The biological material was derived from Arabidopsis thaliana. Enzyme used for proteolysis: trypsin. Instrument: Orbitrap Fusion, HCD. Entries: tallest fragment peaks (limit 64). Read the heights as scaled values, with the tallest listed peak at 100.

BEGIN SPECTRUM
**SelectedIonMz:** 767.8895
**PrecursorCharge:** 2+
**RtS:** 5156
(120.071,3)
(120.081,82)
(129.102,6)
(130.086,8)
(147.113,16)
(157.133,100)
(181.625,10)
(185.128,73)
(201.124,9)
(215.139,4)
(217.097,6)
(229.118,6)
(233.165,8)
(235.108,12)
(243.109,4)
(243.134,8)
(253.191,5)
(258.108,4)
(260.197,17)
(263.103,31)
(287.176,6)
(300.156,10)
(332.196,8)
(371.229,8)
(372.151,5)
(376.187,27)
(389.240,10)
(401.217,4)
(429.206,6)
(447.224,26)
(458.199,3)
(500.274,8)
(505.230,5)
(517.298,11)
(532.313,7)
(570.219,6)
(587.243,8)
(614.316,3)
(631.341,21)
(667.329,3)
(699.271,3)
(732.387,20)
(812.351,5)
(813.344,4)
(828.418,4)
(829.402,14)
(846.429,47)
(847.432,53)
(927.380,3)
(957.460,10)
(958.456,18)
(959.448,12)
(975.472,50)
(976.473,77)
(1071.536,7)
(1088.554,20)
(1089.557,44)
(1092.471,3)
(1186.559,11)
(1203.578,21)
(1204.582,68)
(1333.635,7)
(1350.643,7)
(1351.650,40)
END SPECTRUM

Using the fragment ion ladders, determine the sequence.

The precursor appears at m/z 767.8895 with charge 2+; its neutral mass is 1533.764 Da.

y ions read from the C-terminal end; the starting point is water plus a proton (19.018):
y1 147.113: +128.095 = K
y2 260.197: +113.084 = L/I
y3 389.240: +129.043 = E
y4 517.298: +128.058 = Q
y5 631.341: +114.043 = N
y6 732.387: +101.046 = T
y7 846.429: +114.042 = N
y8 975.472: +129.043 = E
y9 1088.554: +113.082 = L/I
y10 1203.578: +115.024 = D
y11 1350.643: +147.065 = F
What is left from the last y ion to MH+: 184.13 = a gap that could be A + L/I

The b series goes from the N-terminus, and its starting value is a proton (1.007):
b2 185.128: +184.121 = a gap that could be A + L/I
b3 332.196: +147.068 = F
b4 447.224: +115.028 = D

From these steps alone: [184.121]FDLENTNQELK. Each L may be isoleucine.

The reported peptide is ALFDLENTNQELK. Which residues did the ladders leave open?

AL accounts for the 184.121 gap (calc. 184.121).
Its calculated mass is 1533.767 Da, and the precursor gives 1533.764.

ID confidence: firm
Explained peaks: 147.113 [y1 +K], 260.197 [y2 +L], 389.240 [y3 +E], 517.298 [y4 +Q], 631.341 [y5 +N], 732.387 [y6 +T], 846.429 [y7 +N], 975.472 [y8 +E], 1088.554 [y9 +L], 1203.578 [y10 +D], 1350.643 [y11 +F], 185.128 [b2 +AL], 332.196 [b3 +F], 447.224 [b4 +D], 129.102 [y1-H2O], 130.086 [y1-NH3], 371.229 [y3-H2O], 500.274 [y4-NH3], 614.316 [y5-NH3], 828.418 [y7-H2O], 829.402 [y7-NH3], 957.460 [y8-H2O], 1071.536 [y9-NH3], 1186.559 [y10-NH3], 1333.635 [y11-NH3], 157.133 [a2], 201.124 [int. DL-CO], 215.139 [int. LE-CO], 229.118 [int. DL], 235.108 [int. FD-CO], 243.109 [int. NQ], 243.134 [int. LE], 258.108 [int. QE], 263.103 [int. FD], 372.151 [int. NQE], 376.187 [int. LFD], 458.199 [int. NTNQ], 505.230 [int. FDLE], 120.081 [imm F]